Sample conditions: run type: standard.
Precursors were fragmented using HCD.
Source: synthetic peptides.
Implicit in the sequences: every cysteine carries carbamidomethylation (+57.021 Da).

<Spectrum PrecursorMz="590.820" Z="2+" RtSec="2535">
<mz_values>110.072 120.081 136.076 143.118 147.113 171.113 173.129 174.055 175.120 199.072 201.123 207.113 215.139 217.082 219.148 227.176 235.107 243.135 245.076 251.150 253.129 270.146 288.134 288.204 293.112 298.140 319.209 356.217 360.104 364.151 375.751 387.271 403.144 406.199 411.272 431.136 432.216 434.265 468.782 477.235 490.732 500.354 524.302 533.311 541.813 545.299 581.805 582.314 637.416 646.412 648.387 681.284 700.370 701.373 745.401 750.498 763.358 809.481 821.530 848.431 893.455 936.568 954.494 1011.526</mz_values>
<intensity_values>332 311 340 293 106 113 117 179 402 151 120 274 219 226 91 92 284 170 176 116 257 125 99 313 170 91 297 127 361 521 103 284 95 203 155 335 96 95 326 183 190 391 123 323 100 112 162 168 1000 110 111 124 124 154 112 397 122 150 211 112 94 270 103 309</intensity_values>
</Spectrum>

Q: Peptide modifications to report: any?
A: Negative.

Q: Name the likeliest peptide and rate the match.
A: DEDALHLVLR
Reliability: 0.99
Could also be: none

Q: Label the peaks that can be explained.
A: 110.072 -> immonium H; 175.120 -> y1; 217.082 -> a2; 245.076 -> b2; 251.150 -> int. LH; 288.204 -> y2; 319.209 -> y5(2+); 360.104 -> b3; 375.751 -> y6(2+); 387.271 -> y3; 403.144 -> a4; 411.272 -> y7(2+); 431.136 -> b4; 468.782 -> y8(2+); 500.354 -> y4; 524.302 -> y9-H2O(2+); 533.311 -> y9(2+); 581.805 -> precursor-H2O(2+); 582.314 -> precursor-NH3(2+); 637.416 -> y5; 681.284 -> b6; 750.498 -> y6; 821.530 -> y7; 936.568 -> y8

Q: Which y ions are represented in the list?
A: y1, y2, y3, y4, y5, y6, y7, y8 and y9.

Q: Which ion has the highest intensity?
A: The ion at m/z 637.416 is y5, corresponding to the last 5 residues (HLVLR), charge 1+.

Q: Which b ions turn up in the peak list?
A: b2, b3, b4 and b6.

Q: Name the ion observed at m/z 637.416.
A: That's y5 at m/z 637.416, in other words the last 5 residues (HLVLR), charge 1+.